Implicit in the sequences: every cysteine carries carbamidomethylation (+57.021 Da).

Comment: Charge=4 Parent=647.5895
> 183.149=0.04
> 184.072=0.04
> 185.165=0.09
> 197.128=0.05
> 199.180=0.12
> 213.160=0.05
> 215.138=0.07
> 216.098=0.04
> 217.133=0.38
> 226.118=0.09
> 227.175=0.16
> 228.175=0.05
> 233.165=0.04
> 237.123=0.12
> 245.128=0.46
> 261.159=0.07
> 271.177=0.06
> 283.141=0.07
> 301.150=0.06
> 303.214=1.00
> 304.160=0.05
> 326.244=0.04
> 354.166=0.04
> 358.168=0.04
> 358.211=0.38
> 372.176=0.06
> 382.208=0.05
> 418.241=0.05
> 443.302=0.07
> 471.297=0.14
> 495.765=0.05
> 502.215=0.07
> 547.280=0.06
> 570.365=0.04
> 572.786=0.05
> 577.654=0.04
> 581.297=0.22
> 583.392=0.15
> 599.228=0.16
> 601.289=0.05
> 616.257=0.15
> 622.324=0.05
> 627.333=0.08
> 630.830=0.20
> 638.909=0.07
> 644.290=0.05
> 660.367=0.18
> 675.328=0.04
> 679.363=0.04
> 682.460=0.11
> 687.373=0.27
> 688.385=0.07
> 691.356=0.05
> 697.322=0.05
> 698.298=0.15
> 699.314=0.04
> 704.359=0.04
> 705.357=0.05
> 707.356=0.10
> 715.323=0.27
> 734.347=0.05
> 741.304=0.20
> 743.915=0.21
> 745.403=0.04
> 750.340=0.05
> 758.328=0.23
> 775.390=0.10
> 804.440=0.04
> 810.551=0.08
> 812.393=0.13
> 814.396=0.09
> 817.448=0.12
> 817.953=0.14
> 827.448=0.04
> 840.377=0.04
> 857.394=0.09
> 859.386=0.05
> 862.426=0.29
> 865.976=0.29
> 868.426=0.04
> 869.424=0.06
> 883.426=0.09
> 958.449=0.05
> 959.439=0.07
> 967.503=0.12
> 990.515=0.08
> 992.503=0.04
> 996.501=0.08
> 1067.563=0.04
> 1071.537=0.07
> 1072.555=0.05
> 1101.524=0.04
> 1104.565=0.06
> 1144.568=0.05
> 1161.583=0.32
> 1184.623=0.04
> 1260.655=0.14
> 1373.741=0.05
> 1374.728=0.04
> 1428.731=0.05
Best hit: (+43.01)-VKEDENVPFLLVGNKSDLEDKR
Conf.: confident
Could also be: n/a
Molecular formula: C112H183N31O39
Mass error: -0.0 ppm
Backbone bonds with an ion: 17 of 21
Protein match: Ras-related protein Ral-A (RALA, P11233)
Location: 114-135
Precursor neutral mass: 2586.329 Da
What each peak is:
m/z 185.17: int. LV-CO
m/z 197.13: int. VP
m/z 199.18: int. LL-CO
m/z 213.16: int. LV
m/z 217.13: int. PF-CO
m/z 227.18: int. LL
m/z 233.17: int. FL-CO
m/z 245.13: int. PF
m/z 261.16: int. FL
m/z 271.18: b(2)
m/z 303.21: y(2)
m/z 326.24: int. LLV
m/z 358.21: int. PFL
m/z 382.21: b(3)-H2O
m/z 418.24: y(3)
m/z 471.30: int. PFLL
m/z 495.77: y(8)++
m/z 502.22: int. KEDE
m/z 547.28: y(4)
m/z 570.37: int. PFLLV
m/z 572.79: y(10)-NH3++
m/z 577.65: y(15)+++
m/z 581.30: y(10)++
m/z 622.32: y(11)-NH3++
m/z 630.83: y(11)++
m/z 644.29: b(5)
m/z 660.37: y(5)
m/z 687.37: y(12)++
m/z 741.30: b(6)-NH3
m/z 743.92: y(13)++
m/z 758.33: b(6)
m/z 775.39: y(6)
m/z 817.45: y(14)++
m/z 817.95: y(14)++ isotope
m/z 840.38: b(7)-NH3
m/z 857.39: b(7)
m/z 862.43: y(7)
m/z 865.98: y(15)++
m/z 990.52: y(8)
m/z 1101.52: b(9)
m/z 1104.57: y(9)
m/z 1144.57: y(10)-NH3
m/z 1161.58: y(10)
m/z 1260.66: y(11)
m/z 1373.74: y(12)

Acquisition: The biological material was derived from Homo sapiens. Experimental condition: material: lung tissue; clinical group: lung squamous cell carcinoma tumor; method: label-free LC-MS/MS, Q Exactive, basic reversed-phase fractionation; fraction: bRPLC fraction 04. The peptides come from proteins digested with trypsin. The method of fragmentation was HCD.